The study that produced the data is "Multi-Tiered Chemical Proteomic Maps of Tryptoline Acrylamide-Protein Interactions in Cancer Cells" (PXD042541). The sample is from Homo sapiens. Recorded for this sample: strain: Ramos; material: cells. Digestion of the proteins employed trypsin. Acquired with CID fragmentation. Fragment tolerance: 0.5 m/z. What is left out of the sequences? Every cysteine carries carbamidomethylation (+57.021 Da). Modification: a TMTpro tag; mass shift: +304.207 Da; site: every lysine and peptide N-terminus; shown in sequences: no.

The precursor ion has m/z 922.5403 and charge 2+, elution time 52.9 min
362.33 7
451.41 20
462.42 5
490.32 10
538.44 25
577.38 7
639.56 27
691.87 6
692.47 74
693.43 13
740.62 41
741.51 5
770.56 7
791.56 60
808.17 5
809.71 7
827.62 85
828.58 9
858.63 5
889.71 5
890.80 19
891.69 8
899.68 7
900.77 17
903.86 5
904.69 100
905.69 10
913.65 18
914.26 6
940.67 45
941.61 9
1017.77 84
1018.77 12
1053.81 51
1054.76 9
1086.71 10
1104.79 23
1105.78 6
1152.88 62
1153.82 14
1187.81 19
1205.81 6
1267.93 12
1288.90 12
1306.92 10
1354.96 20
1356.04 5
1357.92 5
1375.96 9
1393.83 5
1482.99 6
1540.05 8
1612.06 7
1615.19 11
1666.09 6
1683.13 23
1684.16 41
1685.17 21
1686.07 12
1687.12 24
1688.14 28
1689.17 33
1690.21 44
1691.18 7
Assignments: 451.41 = y1 +K; 538.44 = y2 +S; 639.56 = y3 +T; 740.62 = y4 +T; 827.62 = y5 +S; 940.67 = y6 +L; 1053.81 = y7 +L; 1152.88 = y8 +V; 1267.93 = y9 +D; 1354.96 = y10 +S; 1482.99 = y11 +Q; 362.33 = b1 +G; 490.32 = b2 +Q; 577.38 = b3 +S; 692.47 = b4 +D; 791.56 = b5 +V; 904.69 = b6 +L; 1017.77 = b7 +L; 1104.79 = b8 +S; 1205.81 = b9 +T; 1306.92 = b10 +T; 1393.83 = b11 +S; 809.71 = y5-H2O; 1086.71 = b8-H2O; 1187.81 = b9-H2O; 1288.90 = b10-H2O; 1375.96 = b11-H2O; 462.42 = a2; 913.65 = parent-H2O 2+; 693.43 = b4 isotope; 741.51 = y4 isotope; 828.58 = y5 isotope; 905.69 = b6 isotope; 941.61 = y6 isotope; 1018.77 = b7 isotope; 1054.76 = y7 isotope; 1105.78 = b8 isotope; 1153.82 = y8 isotope; 1356.04 = y10 isotope
Possible sequences:
#1 GQSDVLLSTTSK - 99%
Mods: only the fixed ones | Formula: C67[13C]14H140N16[15N]4O27 | Cleavages seen: 11 of 11 | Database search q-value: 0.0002 | Source protein: Aftiphilin (AFTPH, Q6ULP2) | Residues: 102-113 | Species: Homo sapiens | Neutral mass: 1843.066 Da